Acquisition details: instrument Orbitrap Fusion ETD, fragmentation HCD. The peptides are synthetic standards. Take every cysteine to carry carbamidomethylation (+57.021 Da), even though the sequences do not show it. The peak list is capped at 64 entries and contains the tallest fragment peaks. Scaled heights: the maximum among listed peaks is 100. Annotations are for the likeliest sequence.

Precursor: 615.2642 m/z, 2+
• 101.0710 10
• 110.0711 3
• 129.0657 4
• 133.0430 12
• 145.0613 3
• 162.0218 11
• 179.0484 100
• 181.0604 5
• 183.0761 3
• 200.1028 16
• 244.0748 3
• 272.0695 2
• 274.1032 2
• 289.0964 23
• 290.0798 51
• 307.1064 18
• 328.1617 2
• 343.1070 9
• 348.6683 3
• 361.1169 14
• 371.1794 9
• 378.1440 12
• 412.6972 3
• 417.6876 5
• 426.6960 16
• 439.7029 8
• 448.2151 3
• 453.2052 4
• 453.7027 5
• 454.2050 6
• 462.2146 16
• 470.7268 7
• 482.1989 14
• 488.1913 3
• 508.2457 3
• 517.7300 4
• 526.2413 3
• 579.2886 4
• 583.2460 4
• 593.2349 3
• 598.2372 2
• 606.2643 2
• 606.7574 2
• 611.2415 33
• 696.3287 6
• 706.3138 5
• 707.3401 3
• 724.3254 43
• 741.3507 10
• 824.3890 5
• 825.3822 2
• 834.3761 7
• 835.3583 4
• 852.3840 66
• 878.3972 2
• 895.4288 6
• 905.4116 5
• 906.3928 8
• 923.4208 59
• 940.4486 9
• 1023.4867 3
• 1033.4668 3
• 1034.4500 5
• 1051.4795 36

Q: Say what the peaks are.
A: 179.0484 y_1 | 852.3840 b_8 | 923.4208 b_9 | 290.0798 y_2-NH3 | 724.3254 b_7 | 1051.4795 b_10 | 611.2415 b_6 | 289.0964 y_2-H2O | 307.1064 y_2 | 426.6960 b_8 2+ | 462.2146 b_9 2+ | 200.1028 internal-QA | 361.1169 y_3-NH3 | 482.1989 b_5 | 133.0430 C(cam) immonium | 378.1440 y_3 | 101.0710 Q immonium | 906.3928 b_9-NH3 | 834.3761 b_8-H2O | 696.3287 a_7 | 895.4288 a_9 | 454.2050 a_5 | 417.6876 b_8-H2O 2+ | 824.3890 a_8 | 453.7027 b_9-NH3 2+ | 905.4116 b_9-H2O | 706.3138 b_7-H2O | 1034.4500 b_10-NH3 | 583.2460 a_6 | 517.7300 b_10-NH3 2+ | 453.2052 b_9-H2O 2+ | 835.3583 b_8-NH3 | 1023.4867 a_10 | 145.0613 b_2 | 593.2349 b_6-H2O | 1033.4668 b_10-H2O | 508.2457 internal-HELQ | 110.0711 H immonium | 488.1913 y_4-H2O | 526.2413 b_10 2+ | 274.1032 b_3 | 606.7574 precursor-H2O 2+ iso1 | 825.3822 a_8 iso1 | 606.2643 precursor-H2O 2+ | 328.1617 internal-QAQ

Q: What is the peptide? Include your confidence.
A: SGEAHELQAQC [99%]

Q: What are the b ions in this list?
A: b2, b3, b5, b6, b7, b8, b9 and b10.